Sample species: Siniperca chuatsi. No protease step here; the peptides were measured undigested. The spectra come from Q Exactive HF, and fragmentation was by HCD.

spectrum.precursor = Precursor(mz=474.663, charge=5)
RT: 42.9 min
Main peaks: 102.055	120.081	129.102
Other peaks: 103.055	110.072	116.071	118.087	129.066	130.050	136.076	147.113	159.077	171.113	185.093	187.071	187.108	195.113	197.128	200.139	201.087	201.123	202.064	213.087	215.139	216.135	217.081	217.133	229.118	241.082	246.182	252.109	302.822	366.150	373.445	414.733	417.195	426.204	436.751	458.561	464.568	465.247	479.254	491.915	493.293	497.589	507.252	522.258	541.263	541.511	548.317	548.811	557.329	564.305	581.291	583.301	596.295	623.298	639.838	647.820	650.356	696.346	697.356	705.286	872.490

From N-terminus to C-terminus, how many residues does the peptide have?
21 amino acid residues.

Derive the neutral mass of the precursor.
2368.279 Da, the result of (m/z minus 1.00728) times 5.

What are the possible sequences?
- KKQADSVAELGEQIDNLQRVK (prob. 99%)

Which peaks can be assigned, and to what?
147.11 y1, 246.18 y2, 872.49 y7, 436.75 y7(2+), 493.29 y8(2+), 557.33 y9(2+), 650.36 y11(2+), 129.10 b2(2+), 414.73 b8(2+), 479.25 b9(2+), 564.31 b11(2+), 548.32 y9-H2O(2+), 548.81 y9-NH3(2+), 102.06 imm E

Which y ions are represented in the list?
y1, y2, y7, y8, y9 and y11.

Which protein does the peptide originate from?
Fast skeletal muscle myosin heavy chain isoform 2 (G0YU49), residues 1197 to 1217 (other genes whose proteins hold it: 3).

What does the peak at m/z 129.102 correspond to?
m/z 129.102 is labelled b2(2+), which refers to the first 2 residues (KK), charge 2+.

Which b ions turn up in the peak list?
b2, b8, b9 and b11.